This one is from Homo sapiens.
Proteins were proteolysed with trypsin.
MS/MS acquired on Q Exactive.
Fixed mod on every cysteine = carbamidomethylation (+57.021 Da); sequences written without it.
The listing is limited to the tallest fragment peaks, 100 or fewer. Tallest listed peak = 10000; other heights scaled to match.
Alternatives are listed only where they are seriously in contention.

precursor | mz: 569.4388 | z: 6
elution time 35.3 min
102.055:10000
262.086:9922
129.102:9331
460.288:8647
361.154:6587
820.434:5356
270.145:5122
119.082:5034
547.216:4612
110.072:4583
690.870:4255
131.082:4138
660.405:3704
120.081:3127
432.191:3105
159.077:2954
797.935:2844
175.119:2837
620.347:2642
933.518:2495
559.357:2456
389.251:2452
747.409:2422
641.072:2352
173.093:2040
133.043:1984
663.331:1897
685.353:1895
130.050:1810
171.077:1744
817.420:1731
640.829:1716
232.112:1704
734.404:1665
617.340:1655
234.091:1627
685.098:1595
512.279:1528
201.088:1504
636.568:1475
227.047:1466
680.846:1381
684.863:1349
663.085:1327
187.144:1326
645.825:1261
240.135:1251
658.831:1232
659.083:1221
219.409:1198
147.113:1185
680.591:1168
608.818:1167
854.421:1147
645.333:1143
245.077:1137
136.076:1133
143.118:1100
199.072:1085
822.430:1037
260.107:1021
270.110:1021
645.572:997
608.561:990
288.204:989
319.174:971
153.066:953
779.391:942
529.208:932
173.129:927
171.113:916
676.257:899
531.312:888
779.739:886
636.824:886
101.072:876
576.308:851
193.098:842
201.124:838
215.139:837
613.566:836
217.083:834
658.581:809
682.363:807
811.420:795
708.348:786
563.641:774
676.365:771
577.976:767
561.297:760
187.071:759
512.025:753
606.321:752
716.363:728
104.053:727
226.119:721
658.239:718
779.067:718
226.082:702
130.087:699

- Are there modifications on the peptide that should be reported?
  No.

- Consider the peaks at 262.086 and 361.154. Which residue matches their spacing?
  The observed gap, 99.068, agrees with the residue mass of valine (V), 99.068.

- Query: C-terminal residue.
  That is arginine (R).

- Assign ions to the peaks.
  175.119 = y1; 288.204 = y2; 389.251 = y3; 460.288 = y4; 559.357 = y5; 660.405 = y6; 820.434 = y7; 933.518 = y8; 531.312 = y9^2+; 617.340 = y11^2+; 690.870 = y12^2+; 747.409 = y13^2+; 797.935 = y14^2+; 577.976 = y15^3+; 779.067 = y20^3+; 262.086 = b2; 361.154 = b3; 432.191 = b4; 547.216 = b5; 676.257 = b6; 608.818 = y11-17^2+; 529.208 = b5-18; 234.091 = a2; 131.082 = int(SA-28); 143.118 = int(VA-28); 159.077 = int(SA); 171.113 = int(VA); 173.093 = int(AT); 173.129 = int(SL-28); 187.071 = int(AD); 187.144 = int(TL-28); 199.072 = int(ES-18); 201.088 = int(AE); 201.124 = int(SL); 215.139 = int(TL); 217.083 = int(ES); 232.112 = int(CV-28); 245.077 = int(DE); 260.107 = int(CV); 102.055 = immonium E; 110.072 = immonium H; 120.081 = immonium F; 133.043 = immonium C(cam)

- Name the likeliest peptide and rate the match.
  TCVADESAENCDKSLHTLFGDKLCTVATLR
Estimated confidence: confident

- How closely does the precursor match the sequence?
  Theoretical m/z 569.4390; mass error -0.4 ppm.

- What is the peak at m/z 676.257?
  That peak, m/z 676.257, is b6: the first 6 residues (TCVADE), charge 1+.

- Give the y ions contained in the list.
  y1, y2, y3, y4, y5, y6, y7, y8, y9, y11, y12, y13, y14, y15 and y20.